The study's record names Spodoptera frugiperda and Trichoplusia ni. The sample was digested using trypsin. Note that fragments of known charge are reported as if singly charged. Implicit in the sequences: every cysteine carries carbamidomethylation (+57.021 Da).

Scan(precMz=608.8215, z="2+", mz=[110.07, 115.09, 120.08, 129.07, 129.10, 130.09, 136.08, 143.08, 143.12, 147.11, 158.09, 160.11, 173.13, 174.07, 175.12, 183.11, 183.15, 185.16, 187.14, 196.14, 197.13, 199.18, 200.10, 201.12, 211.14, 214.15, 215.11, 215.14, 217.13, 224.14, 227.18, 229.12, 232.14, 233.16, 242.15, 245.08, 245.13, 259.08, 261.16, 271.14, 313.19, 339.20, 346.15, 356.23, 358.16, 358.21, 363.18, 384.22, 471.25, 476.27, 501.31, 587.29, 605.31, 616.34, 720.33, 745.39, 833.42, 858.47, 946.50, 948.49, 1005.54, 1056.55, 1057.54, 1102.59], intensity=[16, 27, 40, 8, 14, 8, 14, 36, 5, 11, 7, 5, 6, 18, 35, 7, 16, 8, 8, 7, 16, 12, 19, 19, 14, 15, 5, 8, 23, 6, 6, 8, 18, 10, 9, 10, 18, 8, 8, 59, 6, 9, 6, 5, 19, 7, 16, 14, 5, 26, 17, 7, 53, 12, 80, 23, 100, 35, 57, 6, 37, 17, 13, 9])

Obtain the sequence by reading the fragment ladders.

Precursor record: m/z 608.8215 | charge 2+ | neutral mass 1215.628 Da.

y series, C-terminal end first, starting from the mass of water plus a proton (19.018):
y1 175.12: +156.10 = R
y2 232.14: +57.02 = G
y3 363.18: +131.04 = M
y4 476.27: +113.09 = L/I
y5 605.31: +129.04 = E
y6 720.33: +115.02 = D
y7 833.42: +113.09 = L/I
y8 946.50: +113.08 = L/I
MH+ exceeds the last y ion by 270.14, corresponding to possibly N + R

b ions read from the N-terminal end; the starting point is a proton (1.007):
b2 143.08: +142.07 = maybe A + A
b3 271.14: +128.06 = Q
b4 384.22: +113.08 = L/I

So far the sequence reads [142.07 Da]QLLDELMGR, with masses in place of the unread parts. Mass does not tell L from I, so L stands for either.

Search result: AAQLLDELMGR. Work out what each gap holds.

142.07 Da is AA, whose residues add up to 142.074.
Its calculated mass is 1215.628 Da, and the precursor gives 1215.628.

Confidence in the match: 0.99
Marked peaks: 115.09 a2 | 143.08 b2 | 158.09 y1-NH3 | 175.12 y1 | 199.18 LL-CO internal | 200.10 AQ internal | 201.12 LD-CO internal | 214.15 QL-CO internal | 215.11 y2-NH3 | 227.18 LL internal | 229.12 LD internal | 232.14 y2 | 242.15 QL internal | 245.08 DE internal | 271.14 b3 | 313.19 AQL internal | 346.15 y3-NH3 | 356.23 a4 | 358.16 LDE internal | 363.18 y3 | 384.22 b4 | 471.25 LLDE internal | 476.27 y4 | 587.29 y5-H2O | 605.31 y5 | 720.33 y6 | 833.42 y7 | 946.50 y8 | 1056.55 y9-H2O | 1057.54 y9-NH3